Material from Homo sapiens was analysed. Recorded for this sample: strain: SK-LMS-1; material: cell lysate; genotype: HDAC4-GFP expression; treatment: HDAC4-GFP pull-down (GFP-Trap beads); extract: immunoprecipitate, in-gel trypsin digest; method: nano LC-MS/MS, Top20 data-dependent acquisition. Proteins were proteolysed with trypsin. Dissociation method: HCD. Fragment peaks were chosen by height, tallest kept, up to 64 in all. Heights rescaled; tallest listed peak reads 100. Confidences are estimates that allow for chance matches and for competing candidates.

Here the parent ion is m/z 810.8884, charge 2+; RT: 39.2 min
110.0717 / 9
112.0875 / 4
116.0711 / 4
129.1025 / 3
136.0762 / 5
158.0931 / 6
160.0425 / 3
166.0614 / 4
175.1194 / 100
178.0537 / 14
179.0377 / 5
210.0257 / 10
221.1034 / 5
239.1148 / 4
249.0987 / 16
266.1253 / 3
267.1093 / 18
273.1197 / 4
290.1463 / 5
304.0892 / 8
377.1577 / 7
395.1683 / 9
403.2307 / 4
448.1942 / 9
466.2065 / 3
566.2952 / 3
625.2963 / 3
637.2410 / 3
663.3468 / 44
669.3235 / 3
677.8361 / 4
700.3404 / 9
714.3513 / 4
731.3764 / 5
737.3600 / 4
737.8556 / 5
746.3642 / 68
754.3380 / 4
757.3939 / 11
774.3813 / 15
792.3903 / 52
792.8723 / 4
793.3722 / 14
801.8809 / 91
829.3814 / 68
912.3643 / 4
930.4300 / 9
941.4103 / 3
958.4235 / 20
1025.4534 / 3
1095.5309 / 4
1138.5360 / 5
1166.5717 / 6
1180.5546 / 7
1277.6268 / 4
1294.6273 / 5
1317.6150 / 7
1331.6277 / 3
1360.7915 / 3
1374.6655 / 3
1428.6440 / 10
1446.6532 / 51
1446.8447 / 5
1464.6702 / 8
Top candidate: EHQALLDEPYLDR and a sodium ion in place of a proton (+21.982 Da), position not fixed by the fragments
Estimated probability: 90%
Fragment matches: imm. H = 110.0717; imm. R-NH3 = 112.0875; imm. Y = 136.0762; y1-NH3 = 158.0931; y1 = 175.1194; a2 = 239.1148; b2-H2O = 249.0987; HQ internal = 266.1253; b2 = 267.1093; y2-NH3 = 273.1197; y2 = 290.1463; b3-H2O = 377.1577; b3 = 395.1683; y3 = 403.2307; b4-H2O = 448.1942; b4 = 466.2065; y4 = 566.2952; y5 = 663.3468; y11-NH3++ = 669.3235; y11++ = 677.8361; y12-H2O++ = 737.3600; y12-NH3++ = 737.8556; y12++ = 746.3642; y6-H2O = 774.3813; y6 = 792.3903; parent-H2O++ = 801.8809; b7 = 829.3814; y7-NH3 = 912.3643; a8 = 930.4300; b8 = 958.4235; y8-NH3 = 1025.4534; y9-NH3 = 1138.5360; b11 = 1331.6277; b12-H2O = 1428.6440; b12 = 1446.6532